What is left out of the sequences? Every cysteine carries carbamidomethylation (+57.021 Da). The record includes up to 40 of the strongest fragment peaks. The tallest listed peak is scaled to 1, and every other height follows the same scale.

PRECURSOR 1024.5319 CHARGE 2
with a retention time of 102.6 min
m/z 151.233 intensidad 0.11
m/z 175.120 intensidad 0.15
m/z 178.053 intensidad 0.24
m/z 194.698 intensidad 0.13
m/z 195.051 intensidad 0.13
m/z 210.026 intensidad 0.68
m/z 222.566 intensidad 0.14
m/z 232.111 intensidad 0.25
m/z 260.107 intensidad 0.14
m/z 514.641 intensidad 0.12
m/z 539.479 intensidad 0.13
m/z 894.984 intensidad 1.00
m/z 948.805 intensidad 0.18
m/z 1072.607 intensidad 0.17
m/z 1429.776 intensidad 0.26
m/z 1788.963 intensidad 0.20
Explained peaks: y1 = 175.120 | a2 = 232.111 | b2 = 260.107 | y17++ = 894.984 | y9 = 1072.607 | y14 = 1429.776 | y17 = 1788.963
Interpretation: CVPVYGGSGVAQQISELKR
Chance of being right: 60%
Other contenders: none
Precursor neutral mass: 2047.049 Da

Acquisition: Sample organism: Arabidopsis thaliana. The protease used was trypsin. These spectra were measured on Q Exactive.